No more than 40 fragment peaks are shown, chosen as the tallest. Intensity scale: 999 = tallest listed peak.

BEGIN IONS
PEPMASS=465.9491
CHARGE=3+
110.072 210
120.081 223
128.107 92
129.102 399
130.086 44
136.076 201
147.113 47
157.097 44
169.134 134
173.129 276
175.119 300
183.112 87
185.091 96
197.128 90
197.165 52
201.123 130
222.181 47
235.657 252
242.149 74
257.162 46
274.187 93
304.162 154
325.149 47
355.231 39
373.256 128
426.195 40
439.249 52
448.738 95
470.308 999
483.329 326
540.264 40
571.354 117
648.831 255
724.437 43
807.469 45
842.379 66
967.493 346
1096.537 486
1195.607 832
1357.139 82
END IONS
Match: KQLLPSGTTPVVR, 99%
Modified residues: none; Elemental formula: C62H110N18O18; Mass error: +0.7 ppm; Bond coverage: 8 of 12; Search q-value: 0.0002; Source protein: Squalene monooxygenase (SMACR_00934, A0A8S8ZTE7); Species: Sordaria macrospora; Observed mass: 1394.825 Da; Residues whose order the peaks leave open: K1-Q2, P5-G7
Peak labels:
120.081 → b2-H2O 2+
175.119 → y1
235.657 → y4 2+
257.162 → b2
274.187 → y2
355.231 → int. QLL
373.256 → y3
448.738 → y9-NH3 2+
470.308 → y4
483.329 → b4
571.354 → y5
724.437 → b7
807.469 → b8-H2O

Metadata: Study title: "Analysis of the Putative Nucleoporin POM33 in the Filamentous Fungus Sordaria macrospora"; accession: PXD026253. Source species: Sordaria macrospora. Enzymatic digestion was performed using trypsin. Mass spectrometer used: Q Exactive HF. Multiply charged fragments may be listed at their singly charged m/z, since the data were charge-deconvoluted.